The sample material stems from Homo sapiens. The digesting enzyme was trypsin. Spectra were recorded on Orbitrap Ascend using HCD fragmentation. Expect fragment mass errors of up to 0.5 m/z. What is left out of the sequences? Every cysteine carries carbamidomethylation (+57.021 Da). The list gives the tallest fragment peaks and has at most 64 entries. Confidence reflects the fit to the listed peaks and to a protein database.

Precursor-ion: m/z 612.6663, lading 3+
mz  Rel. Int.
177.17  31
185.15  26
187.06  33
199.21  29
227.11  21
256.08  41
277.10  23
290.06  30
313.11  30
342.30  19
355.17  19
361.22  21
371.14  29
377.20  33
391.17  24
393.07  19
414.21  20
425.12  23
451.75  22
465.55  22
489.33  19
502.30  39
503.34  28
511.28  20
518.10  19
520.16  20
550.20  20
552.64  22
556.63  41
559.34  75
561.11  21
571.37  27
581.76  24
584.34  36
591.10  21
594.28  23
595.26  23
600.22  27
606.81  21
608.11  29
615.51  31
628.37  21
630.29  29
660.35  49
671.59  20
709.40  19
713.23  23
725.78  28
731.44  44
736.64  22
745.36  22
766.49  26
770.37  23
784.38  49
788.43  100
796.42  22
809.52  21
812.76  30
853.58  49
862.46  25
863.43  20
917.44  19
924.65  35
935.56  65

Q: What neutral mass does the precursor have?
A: By the relation M = (m/z − 1.00728) × 3, M is 1834.977 Da.

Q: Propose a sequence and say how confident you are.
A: SSVSGIVATVFGATGFLGR(+10) (high, 99%)

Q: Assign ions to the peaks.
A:
185.15	y1 +R(+10)
355.17	y3 +LG
502.30	y4 +F
559.34	y5 +G
660.35	y6 +T
731.44	y7 +A
788.43	y8 +G
935.56	y9 +F
518.10	y10^2 +V
361.22	b4
630.29	b7 +GIV
451.75	b10^2 +ATV
770.37	y8-18
256.08	b3-18
606.81	prec-18^3

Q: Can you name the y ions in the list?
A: y1, y3, y4, y5, y6, y7, y8, y9 and y10.